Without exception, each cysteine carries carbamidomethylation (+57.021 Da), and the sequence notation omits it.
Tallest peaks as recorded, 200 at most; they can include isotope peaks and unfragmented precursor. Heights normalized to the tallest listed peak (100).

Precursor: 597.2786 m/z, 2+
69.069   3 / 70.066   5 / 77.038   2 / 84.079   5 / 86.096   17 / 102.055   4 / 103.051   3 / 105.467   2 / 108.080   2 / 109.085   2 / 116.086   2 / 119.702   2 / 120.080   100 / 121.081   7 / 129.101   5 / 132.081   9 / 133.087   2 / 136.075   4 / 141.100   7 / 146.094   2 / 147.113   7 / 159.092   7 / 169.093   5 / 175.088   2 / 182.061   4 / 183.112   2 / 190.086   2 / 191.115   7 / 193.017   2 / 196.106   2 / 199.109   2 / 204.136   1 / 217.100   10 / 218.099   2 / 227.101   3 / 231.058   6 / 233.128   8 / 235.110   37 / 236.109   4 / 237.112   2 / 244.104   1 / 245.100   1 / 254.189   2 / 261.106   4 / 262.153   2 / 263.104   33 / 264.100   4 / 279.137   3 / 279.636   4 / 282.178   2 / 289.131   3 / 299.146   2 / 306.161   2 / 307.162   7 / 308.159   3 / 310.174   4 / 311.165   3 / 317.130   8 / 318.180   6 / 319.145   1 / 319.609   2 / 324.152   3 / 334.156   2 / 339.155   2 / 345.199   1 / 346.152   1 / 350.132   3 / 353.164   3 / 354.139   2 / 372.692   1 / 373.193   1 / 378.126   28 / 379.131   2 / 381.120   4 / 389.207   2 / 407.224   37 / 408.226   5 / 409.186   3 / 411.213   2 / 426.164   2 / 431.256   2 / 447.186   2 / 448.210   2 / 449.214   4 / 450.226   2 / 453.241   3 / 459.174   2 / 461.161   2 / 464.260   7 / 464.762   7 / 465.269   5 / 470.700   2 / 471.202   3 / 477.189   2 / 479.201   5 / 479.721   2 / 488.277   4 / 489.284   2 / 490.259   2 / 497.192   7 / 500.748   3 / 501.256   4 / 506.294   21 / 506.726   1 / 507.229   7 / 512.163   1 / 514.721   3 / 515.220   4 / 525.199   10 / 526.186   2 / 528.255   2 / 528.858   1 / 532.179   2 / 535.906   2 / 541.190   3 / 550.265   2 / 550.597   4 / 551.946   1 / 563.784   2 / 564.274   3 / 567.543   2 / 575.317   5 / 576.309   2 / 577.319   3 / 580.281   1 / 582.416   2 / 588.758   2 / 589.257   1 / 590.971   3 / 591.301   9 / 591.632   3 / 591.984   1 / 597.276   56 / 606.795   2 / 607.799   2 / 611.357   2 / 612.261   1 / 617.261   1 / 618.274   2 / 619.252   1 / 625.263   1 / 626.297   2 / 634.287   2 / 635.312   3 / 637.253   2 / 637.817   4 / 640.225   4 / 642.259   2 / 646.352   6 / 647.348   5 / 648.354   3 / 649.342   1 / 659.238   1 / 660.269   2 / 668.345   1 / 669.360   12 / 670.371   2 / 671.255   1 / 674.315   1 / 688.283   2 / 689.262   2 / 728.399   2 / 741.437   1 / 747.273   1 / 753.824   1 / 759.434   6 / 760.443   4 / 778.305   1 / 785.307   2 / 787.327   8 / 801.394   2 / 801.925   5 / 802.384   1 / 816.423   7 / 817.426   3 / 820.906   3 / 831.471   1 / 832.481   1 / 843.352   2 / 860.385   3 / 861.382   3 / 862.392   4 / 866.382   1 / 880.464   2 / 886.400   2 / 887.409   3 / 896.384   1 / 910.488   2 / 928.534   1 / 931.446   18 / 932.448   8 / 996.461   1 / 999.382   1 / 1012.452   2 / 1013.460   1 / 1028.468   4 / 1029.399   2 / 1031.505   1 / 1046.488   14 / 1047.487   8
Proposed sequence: FDDFYVPYK
Est. probability: 99%
Runners-up: -
PTMs: none
Calculated mass: 1192.5441 Da
Share of listed intensity explained: 49%
Protein: Succinate dehydrogenase (sdhB, I3R8D6)
Residues: 74-82
Residues whose order the peaks leave open: none
Labelled peaks: imm(P) (70.066) | imm(K-NH3) (84.079) | imm(F) (120.080) | y1-H2O (129.101) | imm(Y) (136.075) | y1 (147.113) | internal DD (231.058) | a2 (235.110) | b2 (263.104) | y2 (310.174) | a3 (350.132) | b3 (378.126) | b3+i (379.131) | y3 (407.224) | y3+i (408.226) | internal DFY (426.164) | y4 (506.294) | y8-NH3²⁺ (515.220) | b4 (525.199) | internal DDFY (541.190) | precursor-NH3²⁺ (588.758) | precursor-NH3²⁺+i (589.257) | precursor²⁺ (597.276) | y5 (669.360) | b6 (787.327) | y6 (816.423) | y6+i (817.426) | b7-H2O (866.382) | y7 (931.446) | y7+i (932.448) | y8-H2O (1028.468) | y8 (1046.488) | y8+i (1047.487)
Likely co-fragmented peptide: WFGKDPEPALASGLGGGK (3+, m/z 596.31): b2 (334.156) | y5 (431.256) | y6 (488.277) | y8 (646.352) | y9 (759.434) | b7 (860.385)

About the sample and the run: The sample material stems from Haloferax mediterranei ATCC 33500. The sample: strain: R-4 (ATCC 33500); material: membrane fraction (detergent micelles); genotype: wild type; treatment: anaerobic with 50 mM nitrate (denitrifying); time: 6 days anaerobic incubation; medium: 20% salt water with 0.5% yeast extract; extract: Triton X-100 solubilised membrane proteins; method: reversed-phase peptide LC, positive ESI QTOF, Auto MS/MS. Digestion of the proteins employed trypsin. Frag. method: CID.